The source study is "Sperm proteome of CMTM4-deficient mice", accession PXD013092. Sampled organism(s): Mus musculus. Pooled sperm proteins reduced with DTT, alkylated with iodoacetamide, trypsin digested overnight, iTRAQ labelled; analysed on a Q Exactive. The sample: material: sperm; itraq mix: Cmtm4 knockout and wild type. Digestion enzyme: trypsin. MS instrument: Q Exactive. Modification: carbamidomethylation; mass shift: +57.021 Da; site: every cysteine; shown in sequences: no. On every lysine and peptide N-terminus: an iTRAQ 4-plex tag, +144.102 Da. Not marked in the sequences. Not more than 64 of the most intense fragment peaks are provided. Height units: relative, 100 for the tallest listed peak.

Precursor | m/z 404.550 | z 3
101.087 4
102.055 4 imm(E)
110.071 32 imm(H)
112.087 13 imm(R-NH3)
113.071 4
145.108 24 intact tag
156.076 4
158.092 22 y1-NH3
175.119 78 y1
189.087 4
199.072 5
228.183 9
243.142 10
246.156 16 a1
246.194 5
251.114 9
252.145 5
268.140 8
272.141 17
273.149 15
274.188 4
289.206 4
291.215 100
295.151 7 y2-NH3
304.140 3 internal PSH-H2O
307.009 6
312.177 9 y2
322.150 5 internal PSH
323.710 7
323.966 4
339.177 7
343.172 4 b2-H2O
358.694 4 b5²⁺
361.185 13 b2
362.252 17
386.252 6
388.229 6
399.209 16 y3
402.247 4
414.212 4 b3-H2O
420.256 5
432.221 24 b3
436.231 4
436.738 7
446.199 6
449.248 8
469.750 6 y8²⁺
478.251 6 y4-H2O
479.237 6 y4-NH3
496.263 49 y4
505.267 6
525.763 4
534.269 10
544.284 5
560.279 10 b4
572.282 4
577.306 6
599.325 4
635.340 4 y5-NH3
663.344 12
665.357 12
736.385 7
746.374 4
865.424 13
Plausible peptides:
* ESAQRPSHR (prob. 99%)
PTMs: only the fixed ones | Share of listed intensity explained: 49% | Backbone bonds with an ion: 8 of 8 | Organism: Mus musculus | Neutral mass: 1210.628 Da | Residues the ladder does not order: none